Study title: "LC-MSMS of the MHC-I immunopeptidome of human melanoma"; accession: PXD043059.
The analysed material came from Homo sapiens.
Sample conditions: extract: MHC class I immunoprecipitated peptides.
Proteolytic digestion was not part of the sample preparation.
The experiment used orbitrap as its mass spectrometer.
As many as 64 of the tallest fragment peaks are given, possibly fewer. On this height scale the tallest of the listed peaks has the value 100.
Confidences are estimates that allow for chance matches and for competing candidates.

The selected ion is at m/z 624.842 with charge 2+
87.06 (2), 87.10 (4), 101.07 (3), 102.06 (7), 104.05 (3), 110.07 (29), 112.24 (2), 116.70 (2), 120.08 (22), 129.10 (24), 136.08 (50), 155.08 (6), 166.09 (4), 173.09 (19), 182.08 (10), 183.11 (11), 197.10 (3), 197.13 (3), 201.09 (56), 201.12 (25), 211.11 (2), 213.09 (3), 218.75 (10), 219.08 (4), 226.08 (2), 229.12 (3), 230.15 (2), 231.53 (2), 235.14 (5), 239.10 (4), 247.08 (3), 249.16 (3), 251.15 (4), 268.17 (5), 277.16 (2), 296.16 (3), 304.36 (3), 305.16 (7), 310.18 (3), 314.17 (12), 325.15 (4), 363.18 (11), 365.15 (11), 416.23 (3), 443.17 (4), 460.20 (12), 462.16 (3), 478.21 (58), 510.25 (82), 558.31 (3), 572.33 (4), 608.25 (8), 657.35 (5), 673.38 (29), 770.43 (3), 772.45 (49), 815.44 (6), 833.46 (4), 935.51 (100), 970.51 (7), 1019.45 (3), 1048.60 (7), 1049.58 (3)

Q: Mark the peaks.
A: 166.09 y1 +F, 416.23 y3 +HL, 572.33 y4 +R, 673.38 y5 +T, 772.45 y6 +V, 935.51 y7 +Y, 1048.60 y8 +I, 201.09 b2 +EA, 314.17 b3 +I, 833.46 b7, 970.51 b8 +H, 296.16 b3-H2O, 815.44 b7-H2O, 102.06 a1, 173.09 a2, 183.11 internal VT-H2O, 201.12 internal VT, 251.15 internal HL, 110.07 Imm-H, 120.08 Imm-F, 136.08 Imm-Y

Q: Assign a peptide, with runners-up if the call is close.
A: EAIYVTRHLF (confidence 99%)

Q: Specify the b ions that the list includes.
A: b2, b3, b7 and b8.

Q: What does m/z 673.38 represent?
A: m/z 673.38 is assigned as y5, that is, the last 5 residues (TRHLF), charge 1+.

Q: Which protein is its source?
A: Nucleoporin Nup43 (NUP43, Q8NFH3), residues 370 to 379.